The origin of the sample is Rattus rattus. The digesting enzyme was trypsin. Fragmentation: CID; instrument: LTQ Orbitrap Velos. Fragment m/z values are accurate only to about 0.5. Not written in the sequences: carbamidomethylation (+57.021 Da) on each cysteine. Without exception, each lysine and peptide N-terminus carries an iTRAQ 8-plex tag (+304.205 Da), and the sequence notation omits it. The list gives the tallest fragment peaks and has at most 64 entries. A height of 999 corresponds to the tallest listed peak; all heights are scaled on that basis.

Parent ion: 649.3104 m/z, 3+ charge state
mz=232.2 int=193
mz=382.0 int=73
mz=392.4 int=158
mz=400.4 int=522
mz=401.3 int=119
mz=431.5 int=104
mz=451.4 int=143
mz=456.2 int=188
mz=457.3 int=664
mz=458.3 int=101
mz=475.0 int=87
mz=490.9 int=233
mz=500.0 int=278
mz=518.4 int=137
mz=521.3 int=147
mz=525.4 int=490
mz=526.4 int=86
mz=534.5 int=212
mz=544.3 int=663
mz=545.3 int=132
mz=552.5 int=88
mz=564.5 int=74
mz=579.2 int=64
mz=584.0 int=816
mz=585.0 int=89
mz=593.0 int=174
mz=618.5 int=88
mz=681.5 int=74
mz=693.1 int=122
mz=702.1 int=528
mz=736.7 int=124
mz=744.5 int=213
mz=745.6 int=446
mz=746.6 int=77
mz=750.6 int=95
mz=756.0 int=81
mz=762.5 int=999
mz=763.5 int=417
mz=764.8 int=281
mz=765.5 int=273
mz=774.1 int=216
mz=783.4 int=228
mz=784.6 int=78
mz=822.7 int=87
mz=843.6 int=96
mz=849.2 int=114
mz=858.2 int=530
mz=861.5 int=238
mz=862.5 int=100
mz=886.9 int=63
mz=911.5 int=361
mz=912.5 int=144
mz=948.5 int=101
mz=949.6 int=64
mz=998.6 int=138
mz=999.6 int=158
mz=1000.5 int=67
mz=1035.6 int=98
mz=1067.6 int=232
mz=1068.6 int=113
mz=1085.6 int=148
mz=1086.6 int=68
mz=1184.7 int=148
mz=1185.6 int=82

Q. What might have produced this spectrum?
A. SEDFQSSVW[Dioxidation]SGPAGR (prob. 90%)

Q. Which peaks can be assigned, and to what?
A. 232.2 is y2 | 382.0 is y7(2+) | 392.4 is b1 | 400.4 is y4 | 401.3 is y4 13C | 431.5 is y8(2+) | 457.3 is y5 | 458.3 is y5 13C | 475.0 is y9(2+) | 518.4 is y10(2+) | 521.3 is b2 | 534.5 is b7-H2O(2+) | 544.3 is y6 | 545.3 is y6 13C | 584.0 is b8-H2O(2+) | 593.0 is b8(2+) | 693.1 is b9-H2O(2+) | 702.1 is b9(2+) | 736.7 is b10-H2O(2+) | 745.6 is b10(2+) | 762.5 is y7 | 763.5 is y7 13C | 774.1 is b11(2+) | 783.4 is b4 | 784.6 is b4 13C | 822.7 is b12(2+) | 849.2 is b13-H2O(2+) | 858.2 is b13(2+) | 861.5 is y8 | 862.5 is y8 13C | 911.5 is b5 | 912.5 is b5 13C | 948.5 is y9 | 949.6 is y9 13C | 998.6 is b6 | 1035.6 is y10 | 1067.6 is b7-H2O | 1068.6 is b7-H2O 13C | 1085.6 is b7 | 1086.6 is b7 13C | 1184.7 is b8 | 1185.6 is b8 13C

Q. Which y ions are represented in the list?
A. y2, y4, y5, y6, y7, y8, y9 and y10.

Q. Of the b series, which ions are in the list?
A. b1, b2, b4, b5, b6, b7, b8, b9, b10, b11, b12 and b13.